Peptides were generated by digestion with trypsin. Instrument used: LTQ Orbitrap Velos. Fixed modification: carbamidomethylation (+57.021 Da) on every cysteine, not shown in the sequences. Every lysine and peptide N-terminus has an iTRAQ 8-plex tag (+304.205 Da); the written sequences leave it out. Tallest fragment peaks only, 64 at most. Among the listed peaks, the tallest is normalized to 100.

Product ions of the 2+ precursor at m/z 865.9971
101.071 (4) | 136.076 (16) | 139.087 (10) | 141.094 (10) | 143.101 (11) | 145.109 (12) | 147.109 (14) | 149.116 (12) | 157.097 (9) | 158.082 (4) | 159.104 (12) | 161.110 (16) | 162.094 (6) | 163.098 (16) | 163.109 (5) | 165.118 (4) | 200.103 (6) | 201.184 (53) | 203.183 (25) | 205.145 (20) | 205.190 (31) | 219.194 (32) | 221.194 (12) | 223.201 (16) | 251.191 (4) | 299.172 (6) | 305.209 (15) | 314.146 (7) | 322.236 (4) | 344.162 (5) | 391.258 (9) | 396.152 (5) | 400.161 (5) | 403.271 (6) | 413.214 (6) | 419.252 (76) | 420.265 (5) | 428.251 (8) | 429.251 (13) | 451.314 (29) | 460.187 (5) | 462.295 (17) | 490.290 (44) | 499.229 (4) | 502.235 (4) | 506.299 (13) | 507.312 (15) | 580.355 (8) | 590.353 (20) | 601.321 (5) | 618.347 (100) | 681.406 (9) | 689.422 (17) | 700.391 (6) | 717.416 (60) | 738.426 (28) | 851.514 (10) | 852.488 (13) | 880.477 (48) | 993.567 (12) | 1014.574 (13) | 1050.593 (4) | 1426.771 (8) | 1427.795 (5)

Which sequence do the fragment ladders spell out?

Precursor record: m/z 865.9971 | charge 2+ | neutral mass 1729.980 Da.

y series, reading in from the C-terminus, initial value water plus a proton (19.018):
y1 451.314: +432.296 = K(+304.21)
y2 580.355: +129.041 = E
y3 681.406: +101.051 = T
y4 738.426: +57.020 = G
y5 851.514: +113.088 = L/I
y6 1014.574: +163.060 = Y
How far from the last y ion to MH+? 716.41 = an open gap

b ladder, starting at 1.007 for a proton, read from the N-terminus:
b1 419.252: +418.245 = N with the terminal +304.21
b2 490.290: +71.038 = A
b3 618.347: +128.057 = Q
b4 717.416: +99.069 = V
b5 880.477: +163.061 = Y
b6 993.567: +113.090 = L/I
b7 1050.593: +57.026 = G
Last b ion to whole peptide (MH+, less water): 662.38 = an open gap

With a calculated mass of 1729.982 Da, NAQVYIGTEK is the matched peptide. The masses do not tell L from I, so that choice is not read from the ladders.

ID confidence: 99%
Fragment assignments: 451.314 = y(1)+; 580.355 = y(2)+; 681.406 = y(3)+; 738.426 = y(4)+; 851.514 = y(5)+; 1014.574 = y(6)+; 419.252 = b(1)+; 490.290 = b(2)+; 618.347 = b(3)+; 717.416 = b(4)+; 880.477 = b(5)+; 993.567 = b(6)+; 1050.593 = b(7)+; 601.321 = b(3)-NH3+; 700.391 = b(4)-NH3+; 391.258 = a(1)+; 462.295 = a(2)+; 590.353 = a(3)+; 689.422 = a(4)+; 852.488 = a(5)+; 200.103 = internal-AQ; 299.172 = internal-AQV; 101.071 = immonium Q; 136.076 = immonium Y; 305.209 = intact tag